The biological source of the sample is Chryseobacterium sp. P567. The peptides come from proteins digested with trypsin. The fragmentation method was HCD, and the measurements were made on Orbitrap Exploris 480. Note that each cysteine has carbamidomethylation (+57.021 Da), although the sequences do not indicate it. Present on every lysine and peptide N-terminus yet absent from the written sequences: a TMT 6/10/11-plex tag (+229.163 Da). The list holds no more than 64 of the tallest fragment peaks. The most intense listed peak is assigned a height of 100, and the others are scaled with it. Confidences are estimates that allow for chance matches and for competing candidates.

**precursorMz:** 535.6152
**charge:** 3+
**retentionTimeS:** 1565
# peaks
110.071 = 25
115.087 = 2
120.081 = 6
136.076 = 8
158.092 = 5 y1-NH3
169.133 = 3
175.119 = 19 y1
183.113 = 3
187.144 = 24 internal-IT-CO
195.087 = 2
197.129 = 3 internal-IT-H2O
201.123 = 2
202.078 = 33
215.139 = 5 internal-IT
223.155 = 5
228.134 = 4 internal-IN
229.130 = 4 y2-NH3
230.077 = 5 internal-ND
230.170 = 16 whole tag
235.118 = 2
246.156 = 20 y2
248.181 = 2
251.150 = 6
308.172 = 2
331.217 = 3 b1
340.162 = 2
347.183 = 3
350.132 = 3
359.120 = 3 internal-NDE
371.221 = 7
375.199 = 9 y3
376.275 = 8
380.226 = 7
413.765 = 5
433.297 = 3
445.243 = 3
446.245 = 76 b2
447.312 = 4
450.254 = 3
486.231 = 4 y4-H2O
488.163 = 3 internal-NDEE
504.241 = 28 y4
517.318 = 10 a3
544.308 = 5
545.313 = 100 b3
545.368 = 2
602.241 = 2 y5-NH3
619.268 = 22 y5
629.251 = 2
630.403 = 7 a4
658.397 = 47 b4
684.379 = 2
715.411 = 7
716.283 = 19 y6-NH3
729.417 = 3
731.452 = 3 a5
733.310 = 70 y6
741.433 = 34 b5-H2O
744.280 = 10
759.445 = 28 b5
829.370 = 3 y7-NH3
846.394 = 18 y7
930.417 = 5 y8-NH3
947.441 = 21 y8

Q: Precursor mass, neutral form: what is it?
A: That works out to 1603.824 Da: (m/z − 1.00728) × 3.

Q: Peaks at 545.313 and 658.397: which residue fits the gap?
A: Delta = 113.084; match: leucine or isoleucine (L/I) (residue mass 113.084).

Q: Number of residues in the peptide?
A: Residue count: 12.

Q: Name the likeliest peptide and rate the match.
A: TDVITINDEEAR
Posterior probability: 0.99
Lower-ranked matches: -

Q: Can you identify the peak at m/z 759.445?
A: m/z 759.445 is b5: the first 5 residues (TDVIT), charge 1+.

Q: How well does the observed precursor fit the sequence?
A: The error is -1.2 ppm, given a calculated m/z of 535.6158.